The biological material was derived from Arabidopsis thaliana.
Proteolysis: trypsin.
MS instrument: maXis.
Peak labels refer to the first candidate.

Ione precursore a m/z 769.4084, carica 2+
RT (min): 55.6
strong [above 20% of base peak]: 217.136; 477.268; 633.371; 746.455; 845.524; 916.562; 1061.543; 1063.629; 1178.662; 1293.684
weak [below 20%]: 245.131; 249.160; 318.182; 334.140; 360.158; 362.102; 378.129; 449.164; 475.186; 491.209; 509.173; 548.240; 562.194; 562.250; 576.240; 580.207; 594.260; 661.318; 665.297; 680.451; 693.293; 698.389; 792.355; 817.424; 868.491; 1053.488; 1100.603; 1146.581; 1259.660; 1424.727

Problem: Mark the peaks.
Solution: 477.268 is y4+, 633.371 is y5+ +R, 746.455 is y6+ +L, 845.524 is y7+ +V, 916.562 is y8+ +A, 1063.629 is y9+ +F, 1178.662 is y10+ +D, 1293.684 is y11+ +D, 1424.727 is y12+ +M, 245.131 is b2+ +LM, 360.158 is b3+ +D, 475.186 is b4+ +D, 693.293 is b6+ +FA, 792.355 is b7+ +V, 1061.543 is b9+ +LR, 217.136 is a2+, 665.297 is a6+, 318.182 is internal FAV, 334.140 is internal DFA, 362.102 is internal MDD, 378.129 is internal DDF, 449.164 is internal DDFA, 509.173 is internal MDDF

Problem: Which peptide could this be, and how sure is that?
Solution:
1. LMDDFAVLRPTIF [99%]

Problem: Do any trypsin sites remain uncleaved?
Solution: No.